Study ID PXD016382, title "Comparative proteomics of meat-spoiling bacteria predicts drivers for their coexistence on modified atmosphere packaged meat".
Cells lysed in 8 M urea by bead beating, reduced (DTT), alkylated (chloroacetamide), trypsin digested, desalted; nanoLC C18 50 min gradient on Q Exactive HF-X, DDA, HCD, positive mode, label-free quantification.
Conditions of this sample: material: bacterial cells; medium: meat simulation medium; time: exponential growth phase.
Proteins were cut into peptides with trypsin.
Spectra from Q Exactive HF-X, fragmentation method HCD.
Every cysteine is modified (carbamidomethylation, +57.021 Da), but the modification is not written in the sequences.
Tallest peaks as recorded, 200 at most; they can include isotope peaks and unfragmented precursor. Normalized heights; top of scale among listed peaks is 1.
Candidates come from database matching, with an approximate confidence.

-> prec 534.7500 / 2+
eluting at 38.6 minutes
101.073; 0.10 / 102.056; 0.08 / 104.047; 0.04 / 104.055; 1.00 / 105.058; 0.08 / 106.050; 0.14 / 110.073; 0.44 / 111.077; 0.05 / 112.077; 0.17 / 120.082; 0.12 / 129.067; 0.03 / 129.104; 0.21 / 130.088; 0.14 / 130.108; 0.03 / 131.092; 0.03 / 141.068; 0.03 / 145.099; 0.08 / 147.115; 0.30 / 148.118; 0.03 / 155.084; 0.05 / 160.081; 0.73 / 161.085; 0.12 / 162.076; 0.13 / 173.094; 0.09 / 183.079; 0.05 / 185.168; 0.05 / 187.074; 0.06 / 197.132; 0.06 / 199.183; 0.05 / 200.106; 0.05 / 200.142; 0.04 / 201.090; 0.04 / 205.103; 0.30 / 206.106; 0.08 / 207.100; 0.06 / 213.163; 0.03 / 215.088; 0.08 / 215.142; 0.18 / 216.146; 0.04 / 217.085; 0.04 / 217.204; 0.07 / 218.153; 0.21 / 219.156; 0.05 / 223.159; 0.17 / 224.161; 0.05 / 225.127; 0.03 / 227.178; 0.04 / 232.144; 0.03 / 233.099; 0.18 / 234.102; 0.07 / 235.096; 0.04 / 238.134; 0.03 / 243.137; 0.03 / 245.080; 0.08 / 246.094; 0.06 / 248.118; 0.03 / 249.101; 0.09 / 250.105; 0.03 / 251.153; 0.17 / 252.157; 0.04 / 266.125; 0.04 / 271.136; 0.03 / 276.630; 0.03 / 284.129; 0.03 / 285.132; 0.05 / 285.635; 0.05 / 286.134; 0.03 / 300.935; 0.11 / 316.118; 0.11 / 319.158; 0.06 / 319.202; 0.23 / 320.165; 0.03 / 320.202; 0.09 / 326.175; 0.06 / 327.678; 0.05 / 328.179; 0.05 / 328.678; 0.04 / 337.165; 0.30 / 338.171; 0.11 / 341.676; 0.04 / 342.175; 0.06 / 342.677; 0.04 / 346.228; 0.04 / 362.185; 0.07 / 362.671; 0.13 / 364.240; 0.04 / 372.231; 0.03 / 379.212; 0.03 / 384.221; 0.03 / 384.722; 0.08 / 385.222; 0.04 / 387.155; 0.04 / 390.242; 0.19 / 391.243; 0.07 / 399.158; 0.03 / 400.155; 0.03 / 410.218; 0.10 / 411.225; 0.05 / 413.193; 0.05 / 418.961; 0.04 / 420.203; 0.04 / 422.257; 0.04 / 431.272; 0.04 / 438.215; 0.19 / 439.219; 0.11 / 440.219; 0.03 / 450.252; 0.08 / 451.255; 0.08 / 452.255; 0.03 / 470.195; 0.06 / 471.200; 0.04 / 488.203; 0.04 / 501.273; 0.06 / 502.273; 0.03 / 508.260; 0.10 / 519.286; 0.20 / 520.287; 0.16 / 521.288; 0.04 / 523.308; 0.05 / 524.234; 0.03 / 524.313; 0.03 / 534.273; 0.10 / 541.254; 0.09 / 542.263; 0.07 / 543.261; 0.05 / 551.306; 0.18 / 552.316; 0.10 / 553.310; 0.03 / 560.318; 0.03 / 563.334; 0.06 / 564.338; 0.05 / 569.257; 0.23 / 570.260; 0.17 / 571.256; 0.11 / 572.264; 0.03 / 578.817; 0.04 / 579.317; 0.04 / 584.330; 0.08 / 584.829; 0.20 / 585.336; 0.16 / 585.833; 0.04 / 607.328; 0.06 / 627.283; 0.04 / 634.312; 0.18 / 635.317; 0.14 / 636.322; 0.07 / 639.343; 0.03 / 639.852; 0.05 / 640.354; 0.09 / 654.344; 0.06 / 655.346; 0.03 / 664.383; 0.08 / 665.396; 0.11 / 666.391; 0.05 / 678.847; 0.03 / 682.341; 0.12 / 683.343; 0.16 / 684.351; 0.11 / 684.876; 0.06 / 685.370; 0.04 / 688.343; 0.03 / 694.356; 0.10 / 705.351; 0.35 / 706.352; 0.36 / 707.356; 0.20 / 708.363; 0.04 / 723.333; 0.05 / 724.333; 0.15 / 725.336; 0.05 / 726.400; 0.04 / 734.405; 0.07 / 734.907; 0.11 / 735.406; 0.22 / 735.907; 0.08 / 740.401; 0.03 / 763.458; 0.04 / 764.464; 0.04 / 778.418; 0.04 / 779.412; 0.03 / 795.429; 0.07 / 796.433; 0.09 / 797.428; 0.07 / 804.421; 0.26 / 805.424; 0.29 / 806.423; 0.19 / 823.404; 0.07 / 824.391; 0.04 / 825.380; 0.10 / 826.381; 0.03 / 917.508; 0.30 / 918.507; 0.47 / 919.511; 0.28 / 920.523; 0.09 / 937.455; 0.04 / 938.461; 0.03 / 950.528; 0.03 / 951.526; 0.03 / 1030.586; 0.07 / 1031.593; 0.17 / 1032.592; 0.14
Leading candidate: MNESVFEGR
Estimated confidence: probable
Modifications: none
Elemental formula: C44H69N13O16S
Calculated mass: 1067.4706 Da
Error: +13.9 ppm
Explained intensity: 9%
Protein: Ornithine carbamoyltransferase (argF, A0AAW9K323)
Protein positions: 1-9
Species: Carnobacterium maltaromaticum
Measured neutral mass: 1067.485 Da
Ions assigned:
* 102.06 = imm(E)
* 104.06 = imm(M)
* 105.06 = imm(M) isotope
* 120.08 = imm(F)
* 232.14 = y2
* 246.09 = b2
* 508.26 = y4
* 607.33 = y5
* 694.36 = y6
* 823.40 = y7
* 937.46 = y8
* 938.46 = y8 isotope
Another precursor seems to contribute: MTAQHILVADEATAK, charge 3, m/z 533.62; its peaks: y1 147.12, y2 218.15, b2 233.10, y3 319.20, y4 390.24, y5 519.29, b5 569.26, y6 634.31, b6 682.34, y7 705.35, b7 795.43, y8 804.42, y9 917.51, y10 1030.59